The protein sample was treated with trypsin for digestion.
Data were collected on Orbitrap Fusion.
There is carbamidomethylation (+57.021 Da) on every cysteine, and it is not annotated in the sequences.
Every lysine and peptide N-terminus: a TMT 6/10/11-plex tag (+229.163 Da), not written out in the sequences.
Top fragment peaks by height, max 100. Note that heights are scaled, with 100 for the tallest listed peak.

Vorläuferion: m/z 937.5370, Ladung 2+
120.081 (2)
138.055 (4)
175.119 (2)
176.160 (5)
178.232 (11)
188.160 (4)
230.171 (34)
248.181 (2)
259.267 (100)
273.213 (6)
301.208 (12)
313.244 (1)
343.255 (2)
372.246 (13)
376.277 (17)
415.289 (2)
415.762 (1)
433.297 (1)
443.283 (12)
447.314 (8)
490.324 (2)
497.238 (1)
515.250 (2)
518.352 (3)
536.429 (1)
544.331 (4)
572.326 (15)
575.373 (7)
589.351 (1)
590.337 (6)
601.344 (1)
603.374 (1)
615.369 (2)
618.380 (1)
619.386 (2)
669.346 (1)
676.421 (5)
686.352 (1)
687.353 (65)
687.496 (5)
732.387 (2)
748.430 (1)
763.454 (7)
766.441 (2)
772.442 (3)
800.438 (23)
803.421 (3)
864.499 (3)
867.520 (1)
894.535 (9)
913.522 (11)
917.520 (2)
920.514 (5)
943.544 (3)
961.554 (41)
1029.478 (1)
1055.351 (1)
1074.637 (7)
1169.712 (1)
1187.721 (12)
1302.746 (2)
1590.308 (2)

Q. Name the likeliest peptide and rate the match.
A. AAAEN[+0.9840]IIPTSTGAAK
ID confidence: 0.99

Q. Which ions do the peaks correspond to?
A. cleaved tag 230.171, a_1 273.213, b_1 301.208, b_2 372.246, y_1 376.277, a_3 415.289, b_3 443.283, y_2 447.314, int(PTSTGA) 515.250, y_3 518.352, a_4 544.331, b_4 572.326, y_4 575.373, b_5-H2O 669.346, y_5 676.421, b_5 687.353, y_6 763.454, a_6 772.442, b_6 800.438, y_7 864.499, b_7 913.522, y_8-H2O 943.544, y_8 961.554, y_9 1074.637, y_10-H2O 1169.712, y_10 1187.721, y_11 1302.746

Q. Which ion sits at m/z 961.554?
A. The peak at m/z 961.554 belongs to y_8, i.e. the last 8 residues (PTSTGAAK), charge 1+.

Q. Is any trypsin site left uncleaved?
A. It has none.